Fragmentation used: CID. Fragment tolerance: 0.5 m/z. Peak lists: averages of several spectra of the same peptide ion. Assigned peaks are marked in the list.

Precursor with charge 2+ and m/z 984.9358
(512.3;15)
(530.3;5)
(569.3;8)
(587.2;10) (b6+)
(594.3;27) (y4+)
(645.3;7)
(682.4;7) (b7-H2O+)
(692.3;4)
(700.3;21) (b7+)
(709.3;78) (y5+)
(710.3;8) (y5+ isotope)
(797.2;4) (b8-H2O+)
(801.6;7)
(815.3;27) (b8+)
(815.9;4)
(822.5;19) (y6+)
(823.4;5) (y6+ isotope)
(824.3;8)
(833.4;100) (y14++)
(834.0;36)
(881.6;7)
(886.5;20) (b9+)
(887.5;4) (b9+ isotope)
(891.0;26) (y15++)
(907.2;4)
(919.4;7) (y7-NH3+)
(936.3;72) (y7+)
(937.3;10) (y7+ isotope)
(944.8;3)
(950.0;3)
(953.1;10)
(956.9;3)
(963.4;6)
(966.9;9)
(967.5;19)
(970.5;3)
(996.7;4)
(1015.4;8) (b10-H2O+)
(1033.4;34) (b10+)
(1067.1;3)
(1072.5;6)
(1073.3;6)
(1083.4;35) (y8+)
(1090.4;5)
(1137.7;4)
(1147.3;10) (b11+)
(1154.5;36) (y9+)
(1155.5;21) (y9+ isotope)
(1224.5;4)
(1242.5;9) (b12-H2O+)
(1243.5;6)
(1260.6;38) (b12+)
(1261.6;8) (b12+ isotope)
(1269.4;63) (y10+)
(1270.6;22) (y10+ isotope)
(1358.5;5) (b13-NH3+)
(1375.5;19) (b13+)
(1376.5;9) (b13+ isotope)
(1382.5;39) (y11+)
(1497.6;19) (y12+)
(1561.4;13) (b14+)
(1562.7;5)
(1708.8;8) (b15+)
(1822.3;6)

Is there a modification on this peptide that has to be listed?
Yes, list oxidation on M15.

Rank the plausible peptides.
  STDPADLDAFNIDWM[Oxidation]NK: 99%

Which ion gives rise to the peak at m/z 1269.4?
The signal at m/z 1269.4 corresponds to y10+, namely the last 10 residues (DAFNIDWMNK), charge 1+.

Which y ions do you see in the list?
y4, y5, y6, y7, y8, y9, y10, y11, y12, y14 and y15.

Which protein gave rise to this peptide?
Putative D-lactate dehydrogenase C713.03, mitochondrial (SPBC713.03, Q9C1X2), residues 76 to 92.